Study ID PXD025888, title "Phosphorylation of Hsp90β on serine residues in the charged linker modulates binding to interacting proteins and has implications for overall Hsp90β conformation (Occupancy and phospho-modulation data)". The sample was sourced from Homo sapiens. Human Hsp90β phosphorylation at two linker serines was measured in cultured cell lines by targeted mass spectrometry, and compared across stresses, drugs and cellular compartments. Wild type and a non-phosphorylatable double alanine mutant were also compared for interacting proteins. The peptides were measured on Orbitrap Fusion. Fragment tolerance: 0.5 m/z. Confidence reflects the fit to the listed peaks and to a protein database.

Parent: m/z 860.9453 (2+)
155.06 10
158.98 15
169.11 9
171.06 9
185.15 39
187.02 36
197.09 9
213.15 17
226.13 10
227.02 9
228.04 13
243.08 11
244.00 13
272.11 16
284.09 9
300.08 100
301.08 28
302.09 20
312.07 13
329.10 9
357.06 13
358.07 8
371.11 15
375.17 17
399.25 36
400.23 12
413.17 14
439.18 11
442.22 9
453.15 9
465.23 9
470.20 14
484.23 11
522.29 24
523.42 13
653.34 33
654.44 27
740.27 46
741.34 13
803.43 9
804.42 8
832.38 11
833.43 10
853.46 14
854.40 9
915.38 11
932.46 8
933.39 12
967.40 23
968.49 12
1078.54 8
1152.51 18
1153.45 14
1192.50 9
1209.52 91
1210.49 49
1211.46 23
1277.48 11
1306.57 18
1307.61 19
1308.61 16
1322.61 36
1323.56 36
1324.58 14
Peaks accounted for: {"y1": 155.06, "y3": 465.23, "y4": 522.29, "y5": 653.34, "y6": 740.27, "y7": 853.46, "y8": 967.40, "y10": 1152.51, "y11": 1209.52, "y12": 1322.61, "y15++": 832.38, "b2": 187.02, "b3": 300.08, "b4": 399.25, "y2-H2O": 284.09, "y11-NH3": 1192.50, "b2-H2O": 169.11, "a2": 158.98, "a3": 272.11, "a4": 371.11, "a5 or y8++": 484.23, "b4 M+1": 400.23, "y6 M+1": 741.34, "y7 M+1": 854.40, "y8 M+1": 968.49, "y10 M+1": 1153.45, "y11 M+1": 1210.49, "y12 M+1": 1323.56}
Match: GEIVIGGQNISMGYFK[+8.0142]
Match probability: 99%
PTMs: a heavy SILAC label on K16
Precursor mass error: +0.9 ppm
Cleavages seen: 13 of 15
Organism: Homo sapiens
Precursor neutral mass: 1719.876 Da